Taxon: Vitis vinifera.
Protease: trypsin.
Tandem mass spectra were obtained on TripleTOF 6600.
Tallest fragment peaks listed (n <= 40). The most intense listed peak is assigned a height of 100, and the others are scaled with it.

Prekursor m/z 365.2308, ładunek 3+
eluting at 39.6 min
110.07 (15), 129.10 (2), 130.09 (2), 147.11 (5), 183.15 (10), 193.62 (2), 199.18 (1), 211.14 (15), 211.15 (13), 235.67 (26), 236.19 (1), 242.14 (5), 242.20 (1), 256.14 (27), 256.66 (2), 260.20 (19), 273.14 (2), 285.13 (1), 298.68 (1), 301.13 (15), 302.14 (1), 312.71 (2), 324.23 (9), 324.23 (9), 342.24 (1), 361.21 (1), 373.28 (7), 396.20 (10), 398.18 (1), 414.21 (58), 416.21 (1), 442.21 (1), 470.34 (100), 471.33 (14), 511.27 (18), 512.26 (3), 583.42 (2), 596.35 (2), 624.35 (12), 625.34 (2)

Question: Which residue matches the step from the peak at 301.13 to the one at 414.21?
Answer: The interval measures 113.08 and matches leucine or isoleucine (L/I), residue mass 113.08.

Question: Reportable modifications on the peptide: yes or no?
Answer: No.

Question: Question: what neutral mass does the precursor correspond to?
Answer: Evaluating 3 × (m/z − 1.00728) gives 1092.671 Da.

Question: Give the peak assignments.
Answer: 147.11: y1 | 260.20: y2 | 373.28: y3 | 470.34: y4 | 235.67: y4++ | 583.42: y5 | 301.13: b2 | 414.21: b3 | 511.27: b4 | 256.14: b4++ | 624.35: b5 | 361.21: b6++ | 129.10: y1-H2O | 130.09: y1-NH3 | 396.20: b3-H2O | 273.14: a2 | 596.35: a5 | 183.15: internal LP-CO | 211.14: internal LP | 324.23: internal LPL | 110.07: immonium H | 471.33: y4 isotope

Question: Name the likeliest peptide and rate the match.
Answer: HYLPLPIIK
Probability: 0.99
Lower-ranked matches: none